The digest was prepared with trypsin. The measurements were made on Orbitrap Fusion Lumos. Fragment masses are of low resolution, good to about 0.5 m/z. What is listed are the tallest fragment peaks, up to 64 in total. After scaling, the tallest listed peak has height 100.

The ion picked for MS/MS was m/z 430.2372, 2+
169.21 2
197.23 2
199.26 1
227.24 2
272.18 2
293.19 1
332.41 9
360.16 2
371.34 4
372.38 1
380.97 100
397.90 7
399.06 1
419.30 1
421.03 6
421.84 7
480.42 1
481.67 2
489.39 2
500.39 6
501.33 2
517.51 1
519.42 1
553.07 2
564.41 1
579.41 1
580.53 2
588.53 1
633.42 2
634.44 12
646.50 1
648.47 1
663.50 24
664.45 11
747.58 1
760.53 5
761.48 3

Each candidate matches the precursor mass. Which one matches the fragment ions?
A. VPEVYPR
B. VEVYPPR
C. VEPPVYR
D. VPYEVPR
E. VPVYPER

The answer is VPYEVPR, option D. The b and y ion matches total 7 for A, 4 for B, 2 for C, 11 for D and 6 for E.

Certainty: 0.99
Matched peaks: 371.34 y3 | 500.39 y4 | 663.50 y5 | 760.53 y6 | 380.97 y6++ | 197.23 b2 | 489.39 b4 | 332.41 a3 or y5++ | 372.38 y3 isotope | 501.33 y4 isotope | 664.45 y5 isotope | 761.48 y6 isotope